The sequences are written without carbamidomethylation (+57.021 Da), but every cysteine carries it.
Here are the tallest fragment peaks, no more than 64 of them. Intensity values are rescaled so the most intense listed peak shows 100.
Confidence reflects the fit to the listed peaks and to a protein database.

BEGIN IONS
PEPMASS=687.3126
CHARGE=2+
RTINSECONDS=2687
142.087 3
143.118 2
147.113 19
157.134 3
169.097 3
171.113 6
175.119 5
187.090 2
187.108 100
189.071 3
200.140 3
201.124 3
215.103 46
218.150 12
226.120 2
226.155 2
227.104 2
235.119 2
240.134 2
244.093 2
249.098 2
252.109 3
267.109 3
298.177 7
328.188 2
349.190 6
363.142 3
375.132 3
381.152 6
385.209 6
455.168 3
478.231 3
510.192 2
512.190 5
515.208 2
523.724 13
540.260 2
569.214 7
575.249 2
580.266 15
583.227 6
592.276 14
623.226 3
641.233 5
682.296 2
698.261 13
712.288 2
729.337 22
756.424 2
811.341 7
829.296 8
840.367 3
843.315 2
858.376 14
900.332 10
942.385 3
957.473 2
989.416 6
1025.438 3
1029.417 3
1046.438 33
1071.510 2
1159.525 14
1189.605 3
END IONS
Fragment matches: 147.11 [y1 +K] | 218.15 [y2 +A] | 349.19 [y3 +M] | 478.23 [y4 +E] | 592.28 [y5 +N] | 729.34 [y6 +H] | 858.38 [y7 +E] | 989.42 [y8 +M] | 1046.44 [y9 +G] | 523.72 [y9++] | 1159.53 [y10 +L] | 580.27 [y10++] | 215.10 [b2 +DV] | 328.19 [b3 +L] | 385.21 [b4 +G] | 1025.44 [b9] | 200.14 [y2-H2O] | 201.12 [y2-NH3] | 575.25 [y5-NH3] | 840.37 [y7-H2O] | 1029.42 [y9-NH3] | 515.21 [y9-NH3++] | 187.11 [a2] | 143.12 [internal-LG-CO] | 171.11 [internal-LG] | 189.07 [internal-GM] | 244.09 [internal-NE] | 249.10 [internal-EH-H2O] | 252.11 [internal-HN] | 267.11 [internal-EH] | 363.14 [internal-EHN-H2O] | 375.13 [internal-NEM] | 381.15 [internal-EHN] | 455.17 [internal-GMEH] | 510.19 [internal-EHNE] | 512.19 [internal-MEHN]
Sequences that fit: {"DVLGMEHNEMAK": 0.99}
Calculated mass: 1372.6115 Da | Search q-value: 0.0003 | Order taken from the database: D1-V2

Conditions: The sample was sourced from Equus caballus. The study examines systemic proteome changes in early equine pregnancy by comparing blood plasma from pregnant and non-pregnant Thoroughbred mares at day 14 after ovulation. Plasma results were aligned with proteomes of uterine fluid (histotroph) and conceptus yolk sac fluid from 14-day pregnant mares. Proteolysis was carried out with trypsin. Fragmented by HCD.